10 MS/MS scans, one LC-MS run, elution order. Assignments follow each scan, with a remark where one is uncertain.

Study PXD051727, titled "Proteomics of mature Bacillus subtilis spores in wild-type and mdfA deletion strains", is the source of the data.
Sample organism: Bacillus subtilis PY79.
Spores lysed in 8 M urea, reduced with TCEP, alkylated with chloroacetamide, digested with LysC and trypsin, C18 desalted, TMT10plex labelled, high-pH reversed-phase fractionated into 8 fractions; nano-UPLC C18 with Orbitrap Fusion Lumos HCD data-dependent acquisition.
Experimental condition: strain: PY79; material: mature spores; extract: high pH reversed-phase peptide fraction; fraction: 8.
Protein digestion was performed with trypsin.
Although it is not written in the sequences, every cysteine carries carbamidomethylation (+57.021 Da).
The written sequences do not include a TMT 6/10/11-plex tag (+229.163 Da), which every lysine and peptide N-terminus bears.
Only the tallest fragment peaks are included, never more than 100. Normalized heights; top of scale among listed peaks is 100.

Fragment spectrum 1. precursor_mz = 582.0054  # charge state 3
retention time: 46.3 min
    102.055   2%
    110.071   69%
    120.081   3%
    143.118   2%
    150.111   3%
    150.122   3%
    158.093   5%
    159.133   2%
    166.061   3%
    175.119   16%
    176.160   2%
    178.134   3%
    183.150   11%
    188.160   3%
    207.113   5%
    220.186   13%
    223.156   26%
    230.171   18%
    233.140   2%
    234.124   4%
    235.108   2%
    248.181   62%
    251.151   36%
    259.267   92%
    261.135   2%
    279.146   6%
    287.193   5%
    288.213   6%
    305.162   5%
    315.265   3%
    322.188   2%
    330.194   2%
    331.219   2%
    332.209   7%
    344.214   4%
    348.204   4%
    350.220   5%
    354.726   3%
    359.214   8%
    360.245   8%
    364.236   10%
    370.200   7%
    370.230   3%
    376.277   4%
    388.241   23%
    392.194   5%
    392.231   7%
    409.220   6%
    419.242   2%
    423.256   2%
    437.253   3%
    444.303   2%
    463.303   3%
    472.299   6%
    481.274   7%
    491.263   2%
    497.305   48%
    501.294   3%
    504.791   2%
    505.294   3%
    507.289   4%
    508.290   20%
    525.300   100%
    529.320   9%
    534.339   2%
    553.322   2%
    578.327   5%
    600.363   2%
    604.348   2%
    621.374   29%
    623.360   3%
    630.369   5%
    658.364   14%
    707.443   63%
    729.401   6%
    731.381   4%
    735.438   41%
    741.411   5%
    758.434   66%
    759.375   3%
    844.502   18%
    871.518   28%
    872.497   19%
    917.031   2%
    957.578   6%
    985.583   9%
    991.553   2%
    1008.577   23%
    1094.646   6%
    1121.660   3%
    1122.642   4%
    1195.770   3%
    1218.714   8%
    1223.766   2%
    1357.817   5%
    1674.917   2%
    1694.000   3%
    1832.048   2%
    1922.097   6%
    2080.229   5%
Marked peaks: 175.12 -> y1 +R | 322.19 -> y2 +F | 409.22 -> y3 +S | 508.29 -> y4 +V | 621.37 -> y5 +L | 758.43 -> y6 +H | 871.52 -> y7 +L | 1008.58 -> y8 +H | 504.79 -> y8++ | 1121.66 -> y9 +I | 1218.71 -> y10 +P | 287.19 -> b1 +G | 388.24 -> b2 +T | 525.30 -> b3 +H | 735.44 -> b5 +PI | 872.50 -> b6 +H | 985.58 -> b7 +L | 1122.64 -> b8 +H | 158.09 -> y1-NH3 | 305.16 -> y2-NH3 | 392.19 -> y3-NH3 | 491.26 -> y4-NH3 | 741.41 -> y6-NH3 | 991.55 -> y8-NH3 | 370.23 -> b2-H2O | 507.29 -> b3-H2O | 604.35 -> b4-H2O | 359.21 -> b5-H2O++ | 360.25 -> a2 | 497.31 -> a3 | 707.44 -> a5 | 844.50 -> a6 | 1094.65 -> a8 | 207.11 -> int(SF-CO) | 223.16 -> int(IH-CO) | 235.11 -> int(SF) | 251.15 -> int(IH) | 348.20 -> int(HPI) | 350.22 -> int(HLV) | 364.24 -> int(IHL) | 437.25 -> int(HLVS) | 463.30 -> int(LHLV) | 501.29 -> int(IHLH) | 110.07 -> H immonium | 120.08 -> F immonium | 230.17 -> cleaved tag | 505.29 -> y8++ isotope
Top candidate: GTHPIHLHLVSFR via the M+1 peak 99%
Intensity explained: 68%
Order not shown by the fragments: none

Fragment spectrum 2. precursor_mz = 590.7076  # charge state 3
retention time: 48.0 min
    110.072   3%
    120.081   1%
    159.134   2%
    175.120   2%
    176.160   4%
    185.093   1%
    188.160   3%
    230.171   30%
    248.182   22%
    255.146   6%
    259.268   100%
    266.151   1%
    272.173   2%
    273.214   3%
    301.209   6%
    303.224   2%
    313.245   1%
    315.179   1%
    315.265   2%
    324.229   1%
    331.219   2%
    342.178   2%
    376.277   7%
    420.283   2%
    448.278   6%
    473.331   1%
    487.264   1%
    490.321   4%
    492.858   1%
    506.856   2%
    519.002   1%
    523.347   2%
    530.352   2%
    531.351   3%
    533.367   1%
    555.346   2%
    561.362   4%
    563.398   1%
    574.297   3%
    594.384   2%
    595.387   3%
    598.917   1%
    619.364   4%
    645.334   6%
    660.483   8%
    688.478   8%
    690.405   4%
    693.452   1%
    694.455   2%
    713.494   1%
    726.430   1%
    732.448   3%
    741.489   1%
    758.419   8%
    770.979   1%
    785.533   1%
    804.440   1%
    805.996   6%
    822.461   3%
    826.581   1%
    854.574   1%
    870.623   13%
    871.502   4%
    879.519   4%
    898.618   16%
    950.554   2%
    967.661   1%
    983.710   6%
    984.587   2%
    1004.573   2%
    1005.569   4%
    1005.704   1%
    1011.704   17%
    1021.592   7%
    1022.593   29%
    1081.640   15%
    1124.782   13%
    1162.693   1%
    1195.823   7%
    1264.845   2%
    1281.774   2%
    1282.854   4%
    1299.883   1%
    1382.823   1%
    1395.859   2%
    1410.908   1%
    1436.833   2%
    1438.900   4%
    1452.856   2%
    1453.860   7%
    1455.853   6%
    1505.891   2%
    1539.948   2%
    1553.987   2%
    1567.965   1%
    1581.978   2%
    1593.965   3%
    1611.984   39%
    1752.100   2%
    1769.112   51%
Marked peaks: 175.12 -> y1 +R | 272.17 -> y2 +P | 487.26 -> y4 +QS | 574.30 -> y5 +S | 645.33 -> y6 +A | 758.42 -> y7 +L | 871.50 -> y8 +I | 984.59 -> y9 +L | 1081.64 -> y10 +P | 1438.90 -> y11 +K | 331.22 -> b1 +T | 688.48 -> b2 +K | 785.53 -> b3 +P | 898.62 -> b4 +L | 1011.70 -> b5 +I | 1124.78 -> b6 +L | 1195.82 -> b7 +A | 1282.85 -> b8 +S | 1410.91 -> b9 +Q | 255.15 -> y2-NH3 | 342.18 -> y3-NH3 | 1264.85 -> b8-H2O | 303.22 -> a1 | 660.48 -> a2 | 870.62 -> a4 | 983.71 -> a5 | 1769.11 -> precursor | 324.23 -> int(PLI) | 595.39 -> int(PLILAS) | 230.17 -> cleaved tag
Top candidate: TKPLILASQSPR via the M+1 peak 99%
Intensity explained: 41%
Order not shown by the fragments: none

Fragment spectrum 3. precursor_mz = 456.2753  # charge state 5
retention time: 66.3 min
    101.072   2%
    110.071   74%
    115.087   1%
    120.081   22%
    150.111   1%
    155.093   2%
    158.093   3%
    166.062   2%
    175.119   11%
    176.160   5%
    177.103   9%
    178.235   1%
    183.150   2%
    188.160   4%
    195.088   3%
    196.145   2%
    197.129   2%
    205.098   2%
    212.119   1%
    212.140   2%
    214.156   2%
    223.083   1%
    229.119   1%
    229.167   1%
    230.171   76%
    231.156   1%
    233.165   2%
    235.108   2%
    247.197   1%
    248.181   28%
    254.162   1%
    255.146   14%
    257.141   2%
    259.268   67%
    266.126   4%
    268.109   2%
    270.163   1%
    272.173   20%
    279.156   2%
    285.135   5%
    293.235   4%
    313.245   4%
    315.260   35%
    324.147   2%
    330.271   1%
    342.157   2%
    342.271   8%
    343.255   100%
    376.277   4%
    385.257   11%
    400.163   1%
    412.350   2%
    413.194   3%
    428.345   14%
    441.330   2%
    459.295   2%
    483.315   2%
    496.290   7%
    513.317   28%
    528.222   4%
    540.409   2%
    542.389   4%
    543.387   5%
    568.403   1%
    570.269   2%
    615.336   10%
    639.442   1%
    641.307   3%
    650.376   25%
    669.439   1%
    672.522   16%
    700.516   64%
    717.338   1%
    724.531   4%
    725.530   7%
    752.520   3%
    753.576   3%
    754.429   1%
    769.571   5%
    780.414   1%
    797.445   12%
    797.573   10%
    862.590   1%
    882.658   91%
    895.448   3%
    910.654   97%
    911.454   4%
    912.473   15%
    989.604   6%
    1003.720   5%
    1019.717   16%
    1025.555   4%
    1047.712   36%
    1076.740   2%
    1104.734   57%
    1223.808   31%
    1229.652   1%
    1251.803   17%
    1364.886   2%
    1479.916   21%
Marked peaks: 175.12 -> y1 +R | 272.17 -> y2 +P | 385.26 -> y3 +I | 513.32 -> y4 +Q | 650.38 -> y5 +H | 797.45 -> y6 +F | 912.47 -> y7 +D | 1025.56 -> y8 +I | 1229.65 -> y10 +GF | 343.26 -> b1 +I | 700.52 -> b2 +K | 797.57 -> b3 +P | 910.65 -> b4 +I | 1047.71 -> b5 +H | 1104.73 -> b6 +G | 1251.80 -> b7 +F | 1364.89 -> b8 +I | 1479.92 -> b9 +D | 158.09 -> y1-NH3 | 254.16 -> y2-H2O | 255.15 -> y2-NH3 | 496.29 -> y4-NH3 | 780.41 -> y6-NH3 | 895.45 -> y7-NH3 | 315.26 -> a1 | 672.52 -> a2 | 769.57 -> a3 | 882.66 -> a4 | 1019.72 -> a5 | 1076.74 -> a6 | 1223.81 -> a7 | 177.10 -> int(GF-CO) | 195.09 -> int(HG) | 205.10 -> int(GF) | 229.12 -> int(ID) | 257.14 -> int(FH-CO) | 266.13 -> int(HQ) | 285.14 -> int(FH) | 342.16 -> int(HGF) | 400.16 -> int(DFH) | 413.19 -> int(FHQ) | 528.22 -> int(DFHQ) | 568.40 -> int(KPI) | 101.07 -> Q immonium | 110.07 -> H immonium | 120.08 -> F immonium | 230.17 -> cleaved tag
Top candidate: IKPIHGFIDFHQIPR via the M+1 peak 99%
Intensity explained: 80%
Order not shown by the fragments: none

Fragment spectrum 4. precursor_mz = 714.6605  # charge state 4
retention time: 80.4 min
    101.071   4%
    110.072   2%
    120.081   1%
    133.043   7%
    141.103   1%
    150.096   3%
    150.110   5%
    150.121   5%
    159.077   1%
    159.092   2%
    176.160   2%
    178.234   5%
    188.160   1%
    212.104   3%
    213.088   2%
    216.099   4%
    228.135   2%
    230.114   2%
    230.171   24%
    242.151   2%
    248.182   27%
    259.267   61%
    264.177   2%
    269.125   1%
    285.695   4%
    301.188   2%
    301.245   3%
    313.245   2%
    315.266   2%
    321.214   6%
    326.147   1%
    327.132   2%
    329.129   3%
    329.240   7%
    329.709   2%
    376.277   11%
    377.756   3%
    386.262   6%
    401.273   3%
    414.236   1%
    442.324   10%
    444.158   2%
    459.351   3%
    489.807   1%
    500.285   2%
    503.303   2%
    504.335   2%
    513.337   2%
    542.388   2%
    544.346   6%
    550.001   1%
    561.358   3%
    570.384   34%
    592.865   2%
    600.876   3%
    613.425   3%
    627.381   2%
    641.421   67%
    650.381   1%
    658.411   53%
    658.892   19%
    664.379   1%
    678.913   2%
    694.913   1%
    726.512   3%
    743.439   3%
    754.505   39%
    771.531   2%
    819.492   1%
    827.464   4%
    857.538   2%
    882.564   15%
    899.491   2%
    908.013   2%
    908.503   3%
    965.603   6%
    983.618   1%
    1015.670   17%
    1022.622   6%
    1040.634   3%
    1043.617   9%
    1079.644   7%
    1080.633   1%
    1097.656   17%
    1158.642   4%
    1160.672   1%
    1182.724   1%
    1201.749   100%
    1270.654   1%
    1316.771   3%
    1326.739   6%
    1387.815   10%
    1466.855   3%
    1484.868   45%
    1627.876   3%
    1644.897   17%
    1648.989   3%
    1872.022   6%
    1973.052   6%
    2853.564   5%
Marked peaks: 376.28 -> y1 +K | 504.34 -> y2 +Q | 561.36 -> y3 +G | 658.41 -> y4 +P | 329.71 -> y4++ | 1015.67 -> y5 +K | 1201.75 -> y6 +W | 1316.77 -> y7 +N(deam) | 658.89 -> y7++ | 1387.82 -> y8 +A | 1484.87 -> y9 +P | 1644.90 -> y10 +C | 908.01 -> y12++ +GL | 1872.02 -> y13 +G | 329.24 -> b1 +V | 442.32 -> b2 +L | 570.38 -> b3 +Q | 641.42 -> b4 +A | 754.51 -> b5 +L | 882.56 -> b6 +Q | 983.62 -> b7 +T | 1040.63 -> b8 +G | 1097.66 -> b9 +G | 592.87 -> y6-NH3++ | 650.38 -> y7-NH3++ | 1627.88 -> y10-NH3 | 899.49 -> y12-NH3++ | 965.60 -> b7-H2O | 1022.62 -> b8-H2O | 1079.64 -> b9-H2O | 1080.63 -> b9-NH3 | 301.25 -> a1 | 542.39 -> a3 | 613.43 -> a4 | 726.51 -> a5 | 159.08 -> int(TG) | 212.10 -> int(QT-H2O) | 216.10 -> int(TGG) | 228.14 -> int(GGL) | 230.11 -> int(QT) | 242.15 -> int(LQ) | 329.13 -> int(CPA) | 414.24 -> int(ALQT) | 444.16 -> int(CPAN(deam)) | 544.35 -> int(WK) | 827.46 -> int(PAN(deam)WK) | 101.07 -> Q immonium | 133.04 -> C(cam) immonium | 159.09 -> W immonium | 230.17 -> cleaved tag
Top candidate: VLQALQTGGLCPAN(deam)WKPGQK via the M+1 peak 90%
Intensity explained: 73%
Order not shown by the fragments: none

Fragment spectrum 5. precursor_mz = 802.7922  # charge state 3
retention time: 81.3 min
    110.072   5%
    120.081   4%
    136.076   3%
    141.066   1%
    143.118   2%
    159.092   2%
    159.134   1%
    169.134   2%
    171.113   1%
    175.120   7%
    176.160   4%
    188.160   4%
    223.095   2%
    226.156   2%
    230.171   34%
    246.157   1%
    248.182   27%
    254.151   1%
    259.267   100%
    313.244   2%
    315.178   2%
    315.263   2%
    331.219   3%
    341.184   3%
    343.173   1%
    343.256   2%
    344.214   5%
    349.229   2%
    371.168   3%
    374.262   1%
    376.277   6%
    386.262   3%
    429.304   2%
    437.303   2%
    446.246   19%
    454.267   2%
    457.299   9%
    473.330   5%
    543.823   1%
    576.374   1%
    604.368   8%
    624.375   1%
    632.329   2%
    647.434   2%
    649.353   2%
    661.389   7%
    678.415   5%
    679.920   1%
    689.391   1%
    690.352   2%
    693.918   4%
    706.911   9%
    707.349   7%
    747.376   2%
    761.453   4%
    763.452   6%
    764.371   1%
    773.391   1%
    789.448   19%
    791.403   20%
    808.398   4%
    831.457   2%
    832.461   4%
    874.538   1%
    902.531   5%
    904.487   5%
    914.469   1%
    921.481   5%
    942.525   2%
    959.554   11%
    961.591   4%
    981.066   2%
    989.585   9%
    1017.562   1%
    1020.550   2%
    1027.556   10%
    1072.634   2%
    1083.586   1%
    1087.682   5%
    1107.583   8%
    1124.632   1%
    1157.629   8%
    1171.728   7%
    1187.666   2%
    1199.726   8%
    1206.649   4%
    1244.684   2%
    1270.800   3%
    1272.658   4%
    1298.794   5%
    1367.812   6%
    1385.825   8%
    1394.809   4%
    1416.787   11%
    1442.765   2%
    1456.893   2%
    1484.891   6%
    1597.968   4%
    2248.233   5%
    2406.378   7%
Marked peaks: 175.12 -> y1 +R | 246.16 -> y2 +A | 707.35 -> y6 | 808.40 -> y7 +T | 921.48 -> y8 +I | 1020.55 -> y9 +V | 1107.58 -> y10 +S | 1206.65 -> y11 +V | 1416.79 -> y13 +PL | 331.22 -> b1 +T | 446.25 -> b2 +N(deam) | 632.33 -> b3 +W | 989.59 -> b4 +K | 543.82 -> b5++ +P | 1199.73 -> b6 +L | 1298.79 -> b7 +V | 1385.83 -> b8 +S | 1484.89 -> b9 +V | 1597.97 -> b10 +I | 343.17 -> y3-NH3 | 1367.81 -> b8-H2O | 961.59 -> a4 | 1171.73 -> a6 | 1270.80 -> a7 | 1456.89 -> a9 | 136.08 -> Y immonium | 159.09 -> W immonium | 230.17 -> cleaved tag
Top candidate: TN(deam)WKPLVSVITPSYNAR via the M+1 peak 90%
Intensity explained: 31%
Order not shown by the fragments: P12-N15

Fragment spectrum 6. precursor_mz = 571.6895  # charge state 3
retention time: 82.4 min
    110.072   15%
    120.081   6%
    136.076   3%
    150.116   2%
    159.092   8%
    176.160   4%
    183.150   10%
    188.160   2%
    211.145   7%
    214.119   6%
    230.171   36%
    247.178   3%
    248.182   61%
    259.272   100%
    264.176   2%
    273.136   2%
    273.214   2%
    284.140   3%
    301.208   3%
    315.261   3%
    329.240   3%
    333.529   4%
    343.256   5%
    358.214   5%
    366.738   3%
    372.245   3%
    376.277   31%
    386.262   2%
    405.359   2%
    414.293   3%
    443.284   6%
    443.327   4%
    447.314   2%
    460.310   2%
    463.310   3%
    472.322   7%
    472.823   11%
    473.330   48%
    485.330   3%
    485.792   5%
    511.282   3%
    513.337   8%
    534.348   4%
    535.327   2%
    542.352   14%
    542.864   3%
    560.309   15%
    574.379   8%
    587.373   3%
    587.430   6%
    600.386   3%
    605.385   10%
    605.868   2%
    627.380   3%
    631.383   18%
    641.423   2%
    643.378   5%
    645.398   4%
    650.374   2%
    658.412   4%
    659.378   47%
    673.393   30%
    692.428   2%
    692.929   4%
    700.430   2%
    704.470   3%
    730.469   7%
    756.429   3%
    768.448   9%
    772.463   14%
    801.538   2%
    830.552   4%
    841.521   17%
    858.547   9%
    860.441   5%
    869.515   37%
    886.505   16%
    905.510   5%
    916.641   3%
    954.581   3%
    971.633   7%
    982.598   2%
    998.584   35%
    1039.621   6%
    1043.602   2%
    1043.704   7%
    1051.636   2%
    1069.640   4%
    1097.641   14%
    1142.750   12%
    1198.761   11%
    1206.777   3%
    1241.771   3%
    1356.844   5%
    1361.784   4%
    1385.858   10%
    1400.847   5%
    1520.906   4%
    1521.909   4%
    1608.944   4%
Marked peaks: 376.28 -> y1 +K | 473.33 -> y2 +P | 574.38 -> y3 +T | 730.47 -> y5 +GV | 343.26 -> b1 +L | 560.31 -> b3 +CG | 659.38 -> b4 +V | 756.43 -> b5 +P | 869.52 -> b6 +I | 982.60 -> b7 +L | 1039.62 -> b8 +G | 315.26 -> a1 | 631.38 -> a4 | 841.52 -> a6 | 230.17 -> cleaved tag
Top candidate: LCGVPILGVTPK via the M+1 peak 99%
Intensity explained: 31%
Order not shown by the fragments: C2-G3

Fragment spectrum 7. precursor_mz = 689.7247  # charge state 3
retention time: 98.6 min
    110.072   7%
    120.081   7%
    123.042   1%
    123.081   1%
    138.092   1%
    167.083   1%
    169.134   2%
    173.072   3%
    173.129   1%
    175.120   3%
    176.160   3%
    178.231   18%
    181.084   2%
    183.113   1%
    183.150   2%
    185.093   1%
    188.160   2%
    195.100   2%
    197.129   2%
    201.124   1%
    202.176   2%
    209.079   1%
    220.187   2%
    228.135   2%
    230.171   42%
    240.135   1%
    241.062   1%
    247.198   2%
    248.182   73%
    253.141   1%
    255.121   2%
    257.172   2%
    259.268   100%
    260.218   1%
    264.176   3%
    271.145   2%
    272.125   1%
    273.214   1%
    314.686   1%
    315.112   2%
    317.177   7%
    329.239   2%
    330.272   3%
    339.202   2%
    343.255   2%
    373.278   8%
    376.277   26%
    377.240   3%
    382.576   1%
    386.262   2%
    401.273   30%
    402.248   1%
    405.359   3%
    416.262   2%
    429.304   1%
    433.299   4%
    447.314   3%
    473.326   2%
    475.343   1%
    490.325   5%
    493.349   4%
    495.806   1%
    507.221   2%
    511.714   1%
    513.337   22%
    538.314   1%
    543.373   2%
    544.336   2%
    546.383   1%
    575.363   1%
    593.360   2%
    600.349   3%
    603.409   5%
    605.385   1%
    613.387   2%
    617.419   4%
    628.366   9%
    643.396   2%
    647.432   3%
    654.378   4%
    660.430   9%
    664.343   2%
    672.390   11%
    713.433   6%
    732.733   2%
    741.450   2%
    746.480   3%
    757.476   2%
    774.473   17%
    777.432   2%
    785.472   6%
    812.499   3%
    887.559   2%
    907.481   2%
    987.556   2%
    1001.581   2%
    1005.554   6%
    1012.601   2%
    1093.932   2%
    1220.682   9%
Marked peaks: 175.12 -> y1 +R | 416.26 -> y4 +AGL | 664.34 -> y6 +TM(ox) | 777.43 -> y7 +L | 377.24 -> b1 +F | 490.33 -> b2 +L | 603.41 -> b3 +L | 660.43 -> b4 +G | 774.47 -> b5 +N | 887.56 -> b6 +I | 600.35 -> y6-CH4SO | 713.43 -> y7-CH4SO | 812.50 -> y8-CH4SO | 746.48 -> a5 | 120.08 -> F immonium | 230.17 -> cleaved tag
Top candidate: FLLGNIN(deam)STVLTM(ox)AGLR via the M+1 peak 65%; alternatively FLLGNINSTVLTM(ox)AGLR via the M+2 peak 20%
The 1 Da shift has two readings: isotope or deamidation.

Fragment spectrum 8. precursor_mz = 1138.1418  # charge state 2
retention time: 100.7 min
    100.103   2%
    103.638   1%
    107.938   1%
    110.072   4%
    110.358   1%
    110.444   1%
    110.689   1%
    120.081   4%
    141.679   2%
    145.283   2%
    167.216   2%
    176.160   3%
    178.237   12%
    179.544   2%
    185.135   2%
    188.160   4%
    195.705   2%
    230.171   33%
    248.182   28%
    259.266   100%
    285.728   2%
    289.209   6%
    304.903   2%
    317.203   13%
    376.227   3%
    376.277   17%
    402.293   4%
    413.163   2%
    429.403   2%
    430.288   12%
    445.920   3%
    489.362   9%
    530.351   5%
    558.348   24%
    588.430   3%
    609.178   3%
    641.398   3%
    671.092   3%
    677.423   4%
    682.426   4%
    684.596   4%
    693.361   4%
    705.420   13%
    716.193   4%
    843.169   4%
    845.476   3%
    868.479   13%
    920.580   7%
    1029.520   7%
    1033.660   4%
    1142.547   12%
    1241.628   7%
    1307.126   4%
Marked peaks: 376.28 -> y1 +K | 489.36 -> y2 +L | 588.43 -> y3 +V | 920.58 -> y6 +GFQ | 1033.66 -> y7 +I | 317.20 -> b1 +S | 430.29 -> b2 +L | 558.35 -> b3 +Q | 705.42 -> b4 +F | 868.48 -> b5 +Y | 1142.55 -> b7 +CN | 1241.63 -> b8 +V | 289.21 -> a1 | 402.29 -> a2 | 530.35 -> a3 | 677.42 -> a4 | 120.08 -> F immonium | 230.17 -> cleaved tag
Top candidate: SLQFYCNVIGFQVLK via the M+1 peak 99%
Intensity explained: 45%
Order not shown by the fragments: C6-N7, G10-Q12

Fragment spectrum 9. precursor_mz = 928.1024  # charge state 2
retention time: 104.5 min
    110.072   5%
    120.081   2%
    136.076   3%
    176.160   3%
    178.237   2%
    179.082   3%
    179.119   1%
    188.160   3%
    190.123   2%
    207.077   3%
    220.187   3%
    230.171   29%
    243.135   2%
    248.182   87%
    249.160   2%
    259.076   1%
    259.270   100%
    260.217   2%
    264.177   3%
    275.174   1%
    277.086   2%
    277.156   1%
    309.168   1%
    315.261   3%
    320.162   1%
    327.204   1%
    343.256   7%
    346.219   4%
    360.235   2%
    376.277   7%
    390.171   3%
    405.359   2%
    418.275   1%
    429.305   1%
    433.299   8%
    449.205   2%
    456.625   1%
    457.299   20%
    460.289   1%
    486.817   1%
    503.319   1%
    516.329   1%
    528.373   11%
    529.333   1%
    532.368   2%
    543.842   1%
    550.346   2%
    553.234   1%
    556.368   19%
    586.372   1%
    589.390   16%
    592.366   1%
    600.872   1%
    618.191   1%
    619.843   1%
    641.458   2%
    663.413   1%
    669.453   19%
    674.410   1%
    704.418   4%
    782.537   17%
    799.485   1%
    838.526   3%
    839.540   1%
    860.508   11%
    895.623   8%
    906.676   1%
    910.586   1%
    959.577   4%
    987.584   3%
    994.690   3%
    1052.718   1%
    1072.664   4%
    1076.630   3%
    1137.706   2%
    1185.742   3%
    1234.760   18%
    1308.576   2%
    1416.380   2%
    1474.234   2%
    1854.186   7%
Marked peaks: 376.28 -> y1 +K | 433.30 -> y2 +G | 532.37 -> y3 +V | 589.39 -> y4 +G | 704.42 -> y5 +N(deam) | 860.51 -> y7 +GV | 959.58 -> y8 +V | 1072.66 -> y9 +L | 1185.74 -> y10 +L | 343.26 -> b1 +L | 457.30 -> b2 +N | 556.37 -> b3 +V | 669.45 -> b4 +I | 782.54 -> b5 +L | 895.62 -> b6 +L | 994.69 -> b7 +V | 315.26 -> a1 | 429.31 -> a2 | 528.37 -> a3 | 641.46 -> a4 | 1854.19 -> precursor | 327.20 -> int(NVI) | 230.17 -> cleaved tag
Top candidate: LNVILLVGVN(deam)GVGK via the M+1 peak 90%
Intensity explained: 40%
Order not shown by the fragments: G8-V9

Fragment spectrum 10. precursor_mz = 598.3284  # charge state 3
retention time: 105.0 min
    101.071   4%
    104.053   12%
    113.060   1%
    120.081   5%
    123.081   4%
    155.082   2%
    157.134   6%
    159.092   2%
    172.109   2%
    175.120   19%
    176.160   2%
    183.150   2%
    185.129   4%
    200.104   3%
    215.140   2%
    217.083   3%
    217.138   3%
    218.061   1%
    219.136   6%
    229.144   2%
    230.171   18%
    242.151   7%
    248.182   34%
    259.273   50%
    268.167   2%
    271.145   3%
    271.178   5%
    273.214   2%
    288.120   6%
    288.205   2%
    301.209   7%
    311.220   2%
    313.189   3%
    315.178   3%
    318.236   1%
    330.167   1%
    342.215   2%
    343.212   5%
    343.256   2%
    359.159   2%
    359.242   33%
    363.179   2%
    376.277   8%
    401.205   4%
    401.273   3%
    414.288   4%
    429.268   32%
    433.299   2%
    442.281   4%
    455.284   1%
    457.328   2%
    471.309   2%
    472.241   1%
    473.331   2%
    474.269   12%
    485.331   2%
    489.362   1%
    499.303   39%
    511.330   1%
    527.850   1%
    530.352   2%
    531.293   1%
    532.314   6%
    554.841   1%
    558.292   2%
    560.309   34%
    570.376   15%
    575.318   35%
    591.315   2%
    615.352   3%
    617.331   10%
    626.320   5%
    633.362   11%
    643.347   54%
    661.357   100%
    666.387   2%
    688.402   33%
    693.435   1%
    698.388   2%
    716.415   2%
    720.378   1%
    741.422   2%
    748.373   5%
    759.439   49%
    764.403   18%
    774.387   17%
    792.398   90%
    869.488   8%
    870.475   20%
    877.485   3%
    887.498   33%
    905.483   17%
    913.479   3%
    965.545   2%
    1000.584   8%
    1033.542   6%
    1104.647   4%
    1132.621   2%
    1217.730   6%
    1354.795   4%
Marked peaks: 175.12 -> y1 +R | 288.21 -> y2 +L | 359.24 -> y3 +A | 474.27 -> y4 +D | 575.32 -> y5 +T | 688.40 -> y6 +I | 759.44 -> y7 +A | 887.50 -> y8 +Q | 1000.58 -> y9 +I | 301.21 -> b1 +A | 429.27 -> b2 +Q | 560.31 -> b3 +M | 661.36 -> b4 +T | 792.40 -> b5 +M | 905.48 -> b6 +I | 1033.54 -> b7 +Q | 271.18 -> y2-NH3 | 342.22 -> y3-NH3 | 558.29 -> y5-NH3 | 741.42 -> y7-H2O | 869.49 -> y8-H2O | 870.48 -> y8-NH3 | 643.35 -> b4-H2O | 774.39 -> b5-H2O | 273.21 -> a1 | 401.27 -> a2 | 532.31 -> a3 | 633.36 -> a4 | 764.40 -> a5 | 877.49 -> a6 | 157.13 -> int(AI-CO) | 172.11 -> int(QA-CO) | 185.13 -> int(AI) | 200.10 -> int(QA) | 215.14 -> int(IT) | 217.08 -> int(TD) | 242.15 -> int(IQ) | 288.12 -> int(TDA) | 313.19 -> int(IQA) | 330.17 -> int(ITD) | 401.21 -> int(AITD) | 101.07 -> Q immonium | 104.05 -> M immonium | 230.17 -> cleaved tag
Top candidate: AQMTMIQAITDALR via the M+1 peak 99%
Intensity explained: 72%
Order not shown by the fragments: none